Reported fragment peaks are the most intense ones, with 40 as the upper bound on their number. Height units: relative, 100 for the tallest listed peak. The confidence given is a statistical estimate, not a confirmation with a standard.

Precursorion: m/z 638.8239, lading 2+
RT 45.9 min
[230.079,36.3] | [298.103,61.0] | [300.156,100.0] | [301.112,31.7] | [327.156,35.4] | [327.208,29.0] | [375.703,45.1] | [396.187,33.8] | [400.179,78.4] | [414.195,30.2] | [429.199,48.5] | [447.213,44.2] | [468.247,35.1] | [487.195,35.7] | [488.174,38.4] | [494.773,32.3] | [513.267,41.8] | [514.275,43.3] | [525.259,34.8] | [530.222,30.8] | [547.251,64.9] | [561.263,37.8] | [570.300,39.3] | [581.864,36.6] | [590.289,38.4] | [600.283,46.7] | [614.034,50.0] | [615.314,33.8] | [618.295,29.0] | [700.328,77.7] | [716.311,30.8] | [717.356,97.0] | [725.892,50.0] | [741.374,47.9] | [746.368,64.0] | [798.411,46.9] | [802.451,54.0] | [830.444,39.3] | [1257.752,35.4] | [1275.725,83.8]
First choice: VINDAFGIEEGL
Probability correct: 80%
Could also be: none in contention
Precursor neutral mass: 1275.633 Da
Annotation:
[230.079,36.3] ? | [298.103,61.0] ? | [300.156,100.0] y3-18 | [301.112,31.7] ? | [327.156,35.4] ? | [327.208,29.0] b3 | [375.703,45.1] ? | [396.187,33.8] ? | [400.179,78.4] ? | [414.195,30.2] ? | [429.199,48.5] y4-18 | [447.213,44.2] y4 | [468.247,35.1] ? | [487.195,35.7] ? | [488.174,38.4] ? | [494.773,32.3] ? | [513.267,41.8] b5 | [514.275,43.3] ? | [525.259,34.8] ? | [530.222,30.8] ? | [547.251,64.9] ? | [561.263,37.8] ? | [570.300,39.3] ? | [581.864,36.6] ? | [590.289,38.4] ? | [600.283,46.7] ? | [614.034,50.0] ? | [615.314,33.8] ? | [618.295,29.0] ? | [700.328,77.7] b7-17 | [716.311,30.8] ? | [717.356,97.0] b7 | [725.892,50.0] ? | [741.374,47.9] ? | [746.368,64.0] y7-18 | [798.411,46.9] ? | [802.451,54.0] a8 | [830.444,39.3] b8 | [1257.752,35.4] ? | [1275.725,83.8] ?

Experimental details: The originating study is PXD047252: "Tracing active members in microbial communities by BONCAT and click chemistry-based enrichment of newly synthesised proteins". Species in the dataset: Saccharomyces cerevisiae and Escherichia coli str. K-12 substr. W3110. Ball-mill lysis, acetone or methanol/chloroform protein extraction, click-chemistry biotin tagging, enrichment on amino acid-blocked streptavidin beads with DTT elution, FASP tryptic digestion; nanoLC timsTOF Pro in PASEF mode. Experimental condition: extract: newly synthesised protein eluate (amino acid-blocked streptavidin beads). The proteins underwent trypsin digestion. Acquisition was done on Bruker Daltonics timsTOF series.